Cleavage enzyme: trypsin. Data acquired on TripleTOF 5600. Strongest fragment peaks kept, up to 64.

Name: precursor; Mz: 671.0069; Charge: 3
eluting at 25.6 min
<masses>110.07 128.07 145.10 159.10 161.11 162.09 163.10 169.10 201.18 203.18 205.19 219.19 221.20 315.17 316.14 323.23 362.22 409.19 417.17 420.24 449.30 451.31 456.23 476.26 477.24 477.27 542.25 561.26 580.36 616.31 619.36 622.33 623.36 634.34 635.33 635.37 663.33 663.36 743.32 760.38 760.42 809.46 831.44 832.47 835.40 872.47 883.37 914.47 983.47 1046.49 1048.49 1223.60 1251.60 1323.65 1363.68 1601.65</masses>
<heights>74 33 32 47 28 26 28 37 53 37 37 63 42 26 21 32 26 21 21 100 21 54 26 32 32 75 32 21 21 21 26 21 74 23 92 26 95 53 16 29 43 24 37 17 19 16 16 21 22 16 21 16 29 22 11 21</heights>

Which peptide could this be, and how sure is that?
(+304.21)-DGWPAM(+15.99)C(+57.02)IHGDK(+304.21) (90%)

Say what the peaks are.
623.36 → y(3)
760.42 → y(4)
420.24 → b(1)
477.27 → b(2)
760.38 → b(4)
831.44 → b(5)
1251.60 → b(8)
914.47 → b(6)-CH4SO
635.33 → a(3)
110.07 → imm H

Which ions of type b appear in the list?
b1, b2, b4, b5 and b8.

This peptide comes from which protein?
RNA helicase (DDX17, A0ABI7YED6), residues 441 to 452.

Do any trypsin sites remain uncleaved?
None were missed.